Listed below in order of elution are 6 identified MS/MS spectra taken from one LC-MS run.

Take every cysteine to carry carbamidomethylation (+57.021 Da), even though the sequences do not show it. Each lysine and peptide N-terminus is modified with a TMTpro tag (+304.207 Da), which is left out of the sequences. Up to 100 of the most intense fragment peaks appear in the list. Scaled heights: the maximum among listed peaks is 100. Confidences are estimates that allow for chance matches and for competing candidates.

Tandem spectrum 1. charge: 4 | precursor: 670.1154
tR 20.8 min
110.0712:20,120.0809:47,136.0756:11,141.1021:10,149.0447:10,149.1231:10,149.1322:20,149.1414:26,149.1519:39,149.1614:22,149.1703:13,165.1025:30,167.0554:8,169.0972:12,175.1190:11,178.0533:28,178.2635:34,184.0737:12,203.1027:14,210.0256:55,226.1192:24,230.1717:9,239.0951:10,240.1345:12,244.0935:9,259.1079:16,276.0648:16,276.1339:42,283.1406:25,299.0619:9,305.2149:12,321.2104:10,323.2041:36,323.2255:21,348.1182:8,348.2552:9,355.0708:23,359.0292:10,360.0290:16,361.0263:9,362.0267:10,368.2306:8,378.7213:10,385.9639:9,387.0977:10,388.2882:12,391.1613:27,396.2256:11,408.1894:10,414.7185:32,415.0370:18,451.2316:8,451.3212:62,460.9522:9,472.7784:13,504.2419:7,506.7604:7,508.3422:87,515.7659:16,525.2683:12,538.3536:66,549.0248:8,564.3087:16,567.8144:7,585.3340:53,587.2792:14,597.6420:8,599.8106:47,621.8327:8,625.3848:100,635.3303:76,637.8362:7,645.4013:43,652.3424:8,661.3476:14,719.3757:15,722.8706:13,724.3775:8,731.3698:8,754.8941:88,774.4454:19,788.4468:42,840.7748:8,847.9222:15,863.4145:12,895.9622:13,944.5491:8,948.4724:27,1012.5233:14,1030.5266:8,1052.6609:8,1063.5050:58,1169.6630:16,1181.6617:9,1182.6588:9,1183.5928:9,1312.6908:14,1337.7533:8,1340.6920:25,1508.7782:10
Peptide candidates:
- HRDDTTPAAAPAPQGLEHGK | 0.99
Annotation: 110.07 (Imm-H), 240.13 (PAA internal), 283.14 (PQG internal), 305.21 (intact tag), 323.20 (y3^2), 378.72 (y4-H2O^2), 396.23 (PQGL internal), 414.72 (b4^2), 451.23 (PAPQG internal), 451.32 (y1), 472.78 (y6^2), 506.76 (b6-H2O^2), 508.34 (y2), 515.77 (b6^2), 525.27 (PQGLE internal), 585.33 (y8^2), 597.64 (b15^3), 599.81 (b8^2), 635.33 (b9^2), 645.40 (y3), 719.38 (b11^2), 754.89 (b12^2), 774.45 (y4), 895.96 (b15^2), 944.55 (y6), 1012.52 (b6-H2O), 1030.53 (b6), 1169.66 (y8), 1312.69 (a10), 1337.75 (y10), 1340.69 (b10), 1508.78 (b12)

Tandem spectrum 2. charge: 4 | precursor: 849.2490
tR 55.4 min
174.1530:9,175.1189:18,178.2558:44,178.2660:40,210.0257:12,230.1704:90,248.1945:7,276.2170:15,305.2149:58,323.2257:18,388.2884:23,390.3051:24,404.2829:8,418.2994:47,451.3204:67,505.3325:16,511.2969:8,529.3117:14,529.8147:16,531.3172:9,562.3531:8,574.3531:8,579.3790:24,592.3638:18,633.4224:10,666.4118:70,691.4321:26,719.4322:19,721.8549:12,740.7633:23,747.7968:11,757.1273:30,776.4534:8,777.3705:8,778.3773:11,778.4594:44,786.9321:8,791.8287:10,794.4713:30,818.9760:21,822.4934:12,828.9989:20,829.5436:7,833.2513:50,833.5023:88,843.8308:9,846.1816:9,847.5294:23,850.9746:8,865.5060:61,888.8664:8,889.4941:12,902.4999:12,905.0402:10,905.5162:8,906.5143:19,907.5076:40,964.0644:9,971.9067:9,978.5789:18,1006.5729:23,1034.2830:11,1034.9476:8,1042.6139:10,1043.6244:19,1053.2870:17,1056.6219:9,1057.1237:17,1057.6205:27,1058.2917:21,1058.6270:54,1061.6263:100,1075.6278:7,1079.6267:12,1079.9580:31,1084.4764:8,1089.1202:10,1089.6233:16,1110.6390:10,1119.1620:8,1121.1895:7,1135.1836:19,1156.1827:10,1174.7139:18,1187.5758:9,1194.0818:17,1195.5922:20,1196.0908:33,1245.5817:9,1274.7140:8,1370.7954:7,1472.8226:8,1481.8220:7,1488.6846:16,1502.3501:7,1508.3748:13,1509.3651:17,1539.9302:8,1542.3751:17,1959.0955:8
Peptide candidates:
- ISSVSEVM[Oxidation]KDSKLPVAQSQK | 0.99
Annotation: 305.21 (intact tag), 390.31 (a1), 418.30 (b1), 451.32 (y1), 505.33 (b2), 531.32 (y7^2), 562.35 (y2-NH3), 574.35 (b3-H2O), 579.38 (y2), 592.36 (b3), 633.42 (SKL internal), 666.41 (y3), 691.43 (b4), 740.76 (b12^3), 747.80 (y12^3), 776.45 (y4-H2O), 778.46 (b5), 794.47 (y4), 833.25 (prec-CH4SO^4), 833.50 (prec-CH4SO^4+i), 843.83 (b15^3), 847.53 (y10^2), 850.97 (b10^2), 865.51 (y5), 889.49 (b6-H2O), 905.04 (y11^2), 907.51 (b6), 978.58 (a7), 1006.57 (b7), 1043.62 (y7-H2O), 1061.63 (y7), 1110.64 (b12^2), 1121.19 (y12^2), 1174.71 (y8)

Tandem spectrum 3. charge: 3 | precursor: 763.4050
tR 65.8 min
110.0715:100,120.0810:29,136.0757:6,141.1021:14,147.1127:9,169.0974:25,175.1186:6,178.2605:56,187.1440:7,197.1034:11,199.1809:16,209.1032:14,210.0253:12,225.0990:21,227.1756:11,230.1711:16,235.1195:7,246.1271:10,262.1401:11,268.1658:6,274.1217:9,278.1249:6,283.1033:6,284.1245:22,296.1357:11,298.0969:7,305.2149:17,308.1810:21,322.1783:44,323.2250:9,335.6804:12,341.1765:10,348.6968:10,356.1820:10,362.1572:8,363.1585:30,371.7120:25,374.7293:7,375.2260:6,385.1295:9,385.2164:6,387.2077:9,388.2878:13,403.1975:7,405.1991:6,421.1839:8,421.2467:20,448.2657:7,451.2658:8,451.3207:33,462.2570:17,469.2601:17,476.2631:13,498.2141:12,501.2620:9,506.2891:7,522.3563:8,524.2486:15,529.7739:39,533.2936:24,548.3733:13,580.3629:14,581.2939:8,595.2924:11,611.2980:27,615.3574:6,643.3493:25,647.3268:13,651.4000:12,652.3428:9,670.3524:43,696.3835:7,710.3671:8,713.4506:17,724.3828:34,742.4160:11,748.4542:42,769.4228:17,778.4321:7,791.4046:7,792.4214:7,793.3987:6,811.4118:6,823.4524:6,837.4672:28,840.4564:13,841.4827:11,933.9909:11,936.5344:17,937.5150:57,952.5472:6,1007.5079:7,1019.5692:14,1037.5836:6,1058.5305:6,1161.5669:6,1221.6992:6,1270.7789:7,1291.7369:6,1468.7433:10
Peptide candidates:
- NSHVVCGMFGFPAEK | 0.90
Annotation: 110.07 (Imm-H), 120.08 (Imm-F), 305.21 (intact tag), 322.18 (b3^2), 371.71 (b4^2), 374.73 (y4^2), 421.25 (b5^2), 448.27 (y5^2), 451.32 (y1), 501.26 (b6^2), 506.29 (b2), 529.77 (b7^2), 580.36 (y2), 595.29 (b8^2), 615.36 (a3), 643.35 (b3), 651.40 (y3), 742.42 (b4), 748.45 (y4), 841.48 (b5), 952.55 (y6), 1058.53 (b7)

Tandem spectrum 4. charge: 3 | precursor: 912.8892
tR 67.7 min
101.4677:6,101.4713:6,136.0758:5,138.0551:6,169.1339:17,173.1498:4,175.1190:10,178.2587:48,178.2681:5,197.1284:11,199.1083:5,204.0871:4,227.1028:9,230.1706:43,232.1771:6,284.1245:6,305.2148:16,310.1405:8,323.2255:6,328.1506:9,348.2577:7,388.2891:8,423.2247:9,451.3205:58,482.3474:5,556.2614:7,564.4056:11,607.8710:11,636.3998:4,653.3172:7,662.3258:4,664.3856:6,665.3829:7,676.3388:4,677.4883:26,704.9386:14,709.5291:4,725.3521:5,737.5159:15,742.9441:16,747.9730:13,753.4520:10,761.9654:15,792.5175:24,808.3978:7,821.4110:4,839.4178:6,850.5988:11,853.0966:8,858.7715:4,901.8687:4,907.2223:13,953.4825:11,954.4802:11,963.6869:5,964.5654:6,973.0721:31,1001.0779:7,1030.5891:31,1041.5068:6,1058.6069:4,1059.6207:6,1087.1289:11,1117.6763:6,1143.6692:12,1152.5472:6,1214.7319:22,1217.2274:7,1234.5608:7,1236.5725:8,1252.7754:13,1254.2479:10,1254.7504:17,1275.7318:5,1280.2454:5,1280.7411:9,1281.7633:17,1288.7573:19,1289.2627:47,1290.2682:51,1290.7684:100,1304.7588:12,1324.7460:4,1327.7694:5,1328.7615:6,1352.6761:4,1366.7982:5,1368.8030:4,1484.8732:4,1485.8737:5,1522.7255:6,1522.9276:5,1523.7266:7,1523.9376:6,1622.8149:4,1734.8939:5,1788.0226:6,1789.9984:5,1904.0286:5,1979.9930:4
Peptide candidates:
- KLLSSDRNPPIDDLIK | 0.99
Annotation: 305.21 (intact tag), 423.22 (PPID internal), 451.32 (y1), 482.35 (b3^2), 564.41 (y2), 607.87 (y8^2), 677.49 (y3), 704.94 (b7^2), 709.53 (a1), 737.52 (b1), 742.94 (y10^2), 753.45 (b8-NH3^2), 761.97 (b8^2), 792.52 (y4), 850.60 (b2), 907.22 (prec-NH3^3), 963.69 (b3), 964.57 (b12-NH3^2), 973.07 (b12^2), 1030.59 (b13^2), 1087.13 (b14^2), 1117.68 (y7), 1143.67 (b15^2), 1214.73 (y8), 1252.78 (b6), 1328.76 (y9), 1484.87 (y10), 1485.87 (y10+i), 1522.93 (b8), 1523.94 (b8+i)

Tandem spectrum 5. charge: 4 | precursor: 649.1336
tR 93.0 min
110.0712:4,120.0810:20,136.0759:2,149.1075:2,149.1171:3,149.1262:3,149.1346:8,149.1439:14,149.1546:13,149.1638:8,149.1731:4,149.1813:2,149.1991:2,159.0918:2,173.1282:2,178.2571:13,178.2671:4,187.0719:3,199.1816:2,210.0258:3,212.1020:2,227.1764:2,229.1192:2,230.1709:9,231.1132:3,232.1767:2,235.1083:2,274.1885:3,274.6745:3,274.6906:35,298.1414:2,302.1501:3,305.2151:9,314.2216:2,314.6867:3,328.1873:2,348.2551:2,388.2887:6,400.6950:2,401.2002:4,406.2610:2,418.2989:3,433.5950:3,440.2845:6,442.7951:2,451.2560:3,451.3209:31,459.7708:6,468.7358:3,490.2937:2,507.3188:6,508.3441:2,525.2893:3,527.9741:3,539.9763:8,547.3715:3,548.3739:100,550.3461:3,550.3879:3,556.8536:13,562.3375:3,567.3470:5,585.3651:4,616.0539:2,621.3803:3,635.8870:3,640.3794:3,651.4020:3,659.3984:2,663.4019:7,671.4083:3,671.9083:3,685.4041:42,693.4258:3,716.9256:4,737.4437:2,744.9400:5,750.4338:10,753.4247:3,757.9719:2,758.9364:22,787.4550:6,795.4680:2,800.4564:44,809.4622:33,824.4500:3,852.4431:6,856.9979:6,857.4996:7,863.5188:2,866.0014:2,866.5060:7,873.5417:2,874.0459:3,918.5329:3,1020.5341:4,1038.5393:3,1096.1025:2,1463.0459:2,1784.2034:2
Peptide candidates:
- FKEVGEAFTILSDPK | 0.99
Annotation: 120.08 (Imm-F), 187.07 (GE internal), 199.18 (IL-CO internal), 227.18 (IL internal), 229.12 (EV internal), 274.69 (y2^2), 305.22 (intact tag), 442.80 (b2^2), 451.32 (y1), 507.32 (b3^2), 548.37 (y2), 556.85 (b4^2), 585.37 (b5^2), 663.40 (y3), 685.40 (b7^2), 750.43 (y4), 758.94 (b8^2), 800.46 (b9-H2O^2), 809.46 (b9^2), 857.00 (b10-H2O^2), 857.50 (b10-H2O^2+i), 863.52 (y5), 866.00 (b10^2)

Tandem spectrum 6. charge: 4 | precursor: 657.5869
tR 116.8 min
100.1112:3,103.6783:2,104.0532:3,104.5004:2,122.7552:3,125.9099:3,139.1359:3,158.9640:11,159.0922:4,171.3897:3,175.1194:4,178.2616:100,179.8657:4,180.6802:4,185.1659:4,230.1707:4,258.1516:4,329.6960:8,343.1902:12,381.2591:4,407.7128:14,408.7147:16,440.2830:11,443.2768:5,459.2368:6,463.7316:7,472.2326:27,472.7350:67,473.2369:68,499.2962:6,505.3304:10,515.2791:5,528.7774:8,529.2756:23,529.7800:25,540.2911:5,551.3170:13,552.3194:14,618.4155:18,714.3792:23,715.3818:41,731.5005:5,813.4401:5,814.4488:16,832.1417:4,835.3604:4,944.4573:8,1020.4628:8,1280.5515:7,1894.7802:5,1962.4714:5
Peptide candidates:
- ISLLLDPGSFMESDMFVEHR | 0.90
Annotation: 104.05 (Imm-M), 175.12 (y1), 505.33 (b2), 540.29 (y4), 618.42 (b3), 731.50 (b4), 1020.46 (y8), 1280.55 (y10)

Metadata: Taxonomy: Mus musculus. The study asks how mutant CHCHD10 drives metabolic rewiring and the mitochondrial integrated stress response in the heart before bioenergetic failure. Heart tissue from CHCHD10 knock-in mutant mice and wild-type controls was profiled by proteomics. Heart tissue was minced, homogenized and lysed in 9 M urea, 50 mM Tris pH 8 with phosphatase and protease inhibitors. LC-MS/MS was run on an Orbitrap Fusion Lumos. Conditions of this sample: material: heart. Digestion of the proteins employed trypsin. Mass spectrometer Orbitrap Fusion Lumos, fragmentation HCD.